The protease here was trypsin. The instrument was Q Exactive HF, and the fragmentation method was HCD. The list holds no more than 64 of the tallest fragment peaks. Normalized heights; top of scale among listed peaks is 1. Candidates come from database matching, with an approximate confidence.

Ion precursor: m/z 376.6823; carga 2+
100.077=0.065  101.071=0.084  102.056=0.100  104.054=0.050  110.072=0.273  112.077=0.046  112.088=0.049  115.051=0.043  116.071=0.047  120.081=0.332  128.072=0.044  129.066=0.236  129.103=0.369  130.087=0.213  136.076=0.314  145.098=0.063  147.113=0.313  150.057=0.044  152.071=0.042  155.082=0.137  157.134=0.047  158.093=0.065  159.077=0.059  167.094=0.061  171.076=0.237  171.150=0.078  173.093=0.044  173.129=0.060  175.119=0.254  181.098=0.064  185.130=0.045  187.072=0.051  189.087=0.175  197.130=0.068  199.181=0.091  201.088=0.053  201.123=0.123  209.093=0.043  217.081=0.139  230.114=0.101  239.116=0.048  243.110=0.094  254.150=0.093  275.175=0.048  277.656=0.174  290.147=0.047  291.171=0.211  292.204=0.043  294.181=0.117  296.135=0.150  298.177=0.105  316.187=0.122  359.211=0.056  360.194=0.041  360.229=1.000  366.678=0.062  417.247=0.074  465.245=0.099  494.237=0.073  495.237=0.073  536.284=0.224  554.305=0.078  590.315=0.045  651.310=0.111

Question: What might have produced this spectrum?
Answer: TDAGNFK
Est. probability: 0.98
Alternatives: -

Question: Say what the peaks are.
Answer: 120.081: F immonium; 129.103: y1-H2O; 130.087: y1-NH3; 147.113: y1; 189.087: a2; 217.081: b2; 243.110: AGN internal; 294.181: y2; 465.245: y4; 536.284: y5; 651.310: y6

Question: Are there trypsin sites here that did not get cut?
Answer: None present.

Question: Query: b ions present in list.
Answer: b2.